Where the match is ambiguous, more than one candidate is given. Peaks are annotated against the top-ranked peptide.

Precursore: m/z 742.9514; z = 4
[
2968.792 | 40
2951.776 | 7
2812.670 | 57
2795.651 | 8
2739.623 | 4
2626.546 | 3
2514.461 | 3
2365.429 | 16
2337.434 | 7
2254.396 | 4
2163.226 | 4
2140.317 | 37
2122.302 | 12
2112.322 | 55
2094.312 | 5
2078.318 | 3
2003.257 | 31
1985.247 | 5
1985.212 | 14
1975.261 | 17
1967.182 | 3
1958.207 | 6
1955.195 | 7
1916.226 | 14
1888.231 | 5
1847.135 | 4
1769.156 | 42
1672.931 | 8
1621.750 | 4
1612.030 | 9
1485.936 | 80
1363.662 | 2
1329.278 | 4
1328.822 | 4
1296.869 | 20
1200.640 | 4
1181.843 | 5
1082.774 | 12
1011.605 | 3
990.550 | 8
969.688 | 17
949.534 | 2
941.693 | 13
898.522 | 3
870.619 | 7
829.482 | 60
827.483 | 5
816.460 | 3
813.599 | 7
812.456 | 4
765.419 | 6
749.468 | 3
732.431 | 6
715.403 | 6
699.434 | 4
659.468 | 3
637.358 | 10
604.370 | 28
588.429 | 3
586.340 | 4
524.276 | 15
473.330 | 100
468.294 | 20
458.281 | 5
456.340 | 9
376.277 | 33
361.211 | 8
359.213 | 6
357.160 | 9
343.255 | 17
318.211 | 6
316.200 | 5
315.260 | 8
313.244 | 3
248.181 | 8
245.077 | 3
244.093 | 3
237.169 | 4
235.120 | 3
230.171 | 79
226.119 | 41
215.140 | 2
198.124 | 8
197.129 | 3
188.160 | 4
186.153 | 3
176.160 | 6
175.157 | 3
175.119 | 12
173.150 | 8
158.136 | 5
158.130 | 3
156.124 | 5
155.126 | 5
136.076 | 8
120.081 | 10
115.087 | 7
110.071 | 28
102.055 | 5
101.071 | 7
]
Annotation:
- y2, 473.330
- whole tag, 230.171
- y5, 829.482
- a13, 2112.322
- b10, 1769.156
- int. PQ, 226.119
- p, 2968.792
- b13, 2140.317
- y1, 376.277
- b12, 2003.257
- y3, 604.370
- H immonium, 110.071
- b8, 1296.869
- b5, 969.688
- b1, 343.255
- a12, 1975.261
- b15, 2365.429
- b11, 1916.226
- a5, 941.693
- b13-H2O, 2122.302
- b6, 1082.774
- F immonium, 120.081
- b2, 456.340
- int. PQM, 357.160
- a1, 315.260
- int. PQ-CO, 198.124
- y10, 1672.931
- b3, 813.599
- a15, 2337.434
- b4, 870.619
- Q immonium, 101.071
- y4, 732.431
- y4-NH3, 715.403
- a11, 1888.231
- b12-H2O, 1985.247
- b7, 1181.843
- y8, 1200.640
- y2(2+), 237.169
- y5-NH3, 812.456
- y17, 2626.546
- int. HP, 235.120
Likeliest peptide: [+229.1629]-LIK[+229.1629]GVIVDK[+229.1629]DFSHPQMPK[+229.1629] (very high)
Precursor error: +0.3 ppm | Backbone bonds with an ion: 16 of 17 | Protein match: T-complex protein 1 subunit epsilon (CCT5, P48643) | Residues whose order the peaks leave open: K9-D10

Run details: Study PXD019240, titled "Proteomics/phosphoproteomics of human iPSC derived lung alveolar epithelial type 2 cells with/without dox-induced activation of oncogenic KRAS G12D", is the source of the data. organism=Homo sapiens. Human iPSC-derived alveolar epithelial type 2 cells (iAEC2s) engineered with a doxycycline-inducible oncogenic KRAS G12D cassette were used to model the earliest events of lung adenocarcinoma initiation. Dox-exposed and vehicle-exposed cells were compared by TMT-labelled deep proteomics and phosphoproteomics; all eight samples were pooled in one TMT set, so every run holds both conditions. Experimental condition: strain: iPSC line with NKX2-1 GFP and SFTPC tdTomato reporters; material: iPSC-derived alveolar epithelial type 2 cells; genotype: doxycycline-inducible KRAS G12D in AAVS1; extract: whole proteome; tmt mix: doxycycline vs vehicle. Enzyme: trypsin. Instrument for these spectra: Q Exactive HF-X. The peak lists were processed by MaxQuant, which moves fragments of known charge to their 1+ m/z.